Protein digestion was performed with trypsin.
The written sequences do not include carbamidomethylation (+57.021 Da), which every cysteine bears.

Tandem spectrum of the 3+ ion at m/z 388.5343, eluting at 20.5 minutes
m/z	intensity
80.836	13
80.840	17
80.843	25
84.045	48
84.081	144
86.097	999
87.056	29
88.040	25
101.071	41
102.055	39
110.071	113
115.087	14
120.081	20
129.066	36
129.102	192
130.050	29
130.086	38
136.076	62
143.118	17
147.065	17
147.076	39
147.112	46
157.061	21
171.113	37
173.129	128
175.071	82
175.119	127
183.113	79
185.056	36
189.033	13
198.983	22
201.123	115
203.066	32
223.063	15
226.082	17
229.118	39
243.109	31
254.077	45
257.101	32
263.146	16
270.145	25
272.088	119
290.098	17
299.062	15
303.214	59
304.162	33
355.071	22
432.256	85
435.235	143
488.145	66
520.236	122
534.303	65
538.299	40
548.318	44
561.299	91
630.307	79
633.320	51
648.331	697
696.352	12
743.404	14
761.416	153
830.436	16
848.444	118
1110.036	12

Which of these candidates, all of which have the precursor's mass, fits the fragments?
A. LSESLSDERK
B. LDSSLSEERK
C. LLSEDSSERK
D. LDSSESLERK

LDSSLSEERK, candidate B.

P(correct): 99%
Peak annotations:
84.045	E-H2O immonium
84.081	K-NH3 immonium
86.097	L/I immonium
88.040	D immonium
102.055	E immonium
129.102	y1-H2O
130.086	y1-NH3
147.076	internal SS-CO
147.112	y1
157.061	internal SS-H2O
175.071	internal SS
185.056	internal DS-H2O
201.123	a2
203.066	internal DS
229.118	b2
272.088	internal DSS-H2O
290.098	internal DSS
303.214	y2
432.256	y3
561.299	y4
648.331	y5
743.404	y6-H2O
761.416	y6
830.436	y7-H2O
848.444	y7